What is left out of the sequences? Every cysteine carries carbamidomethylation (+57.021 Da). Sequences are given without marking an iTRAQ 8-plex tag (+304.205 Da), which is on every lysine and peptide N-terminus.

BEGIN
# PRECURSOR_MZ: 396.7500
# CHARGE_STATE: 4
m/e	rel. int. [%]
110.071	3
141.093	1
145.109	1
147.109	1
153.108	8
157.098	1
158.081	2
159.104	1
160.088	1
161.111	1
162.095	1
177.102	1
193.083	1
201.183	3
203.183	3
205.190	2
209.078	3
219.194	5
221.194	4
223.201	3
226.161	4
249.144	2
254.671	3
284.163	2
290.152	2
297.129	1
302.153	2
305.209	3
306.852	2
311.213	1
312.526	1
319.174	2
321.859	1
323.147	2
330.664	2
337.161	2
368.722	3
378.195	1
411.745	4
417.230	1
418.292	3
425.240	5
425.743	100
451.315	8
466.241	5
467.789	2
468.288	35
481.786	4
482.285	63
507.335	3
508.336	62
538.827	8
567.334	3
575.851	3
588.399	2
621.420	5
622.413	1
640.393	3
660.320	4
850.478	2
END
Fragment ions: 451.315 -> y1; 226.161 -> y1^2; 508.336 -> y2; 254.671 -> y2^2; 621.420 -> y3; 311.213 -> y3^2; 368.722 -> b3^2; 850.478 -> b4; 425.743 -> b4^2; 482.285 -> b5^2; 538.827 -> b6^2; 567.334 -> b7^2; 417.230 -> b4-NH3^2; 305.209 -> whole tag
Call: FRQNLLGK
Chance of being right: 0.95
PTMs: only the fixed ones | Formula: C58[13C]14H122N20[15N]2O17 | Mass error: -3.8 ppm | Explained intensity: 65% | Cleavages seen: 5 of 7 | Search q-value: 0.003 | From protein: DNA-directed RNA polymerase subunit beta' (rpoC1, A0T0D8) | Position in protein: 418-425 | Taxon: Phaeodactylum tricornutum

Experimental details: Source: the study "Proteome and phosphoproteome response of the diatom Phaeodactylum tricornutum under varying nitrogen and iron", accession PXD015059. Sample organism: Phaeodactylum tricornutum. Experimental condition: material: cells. Digested with trypsin. Instrument for these spectra: LTQ Orbitrap Velos.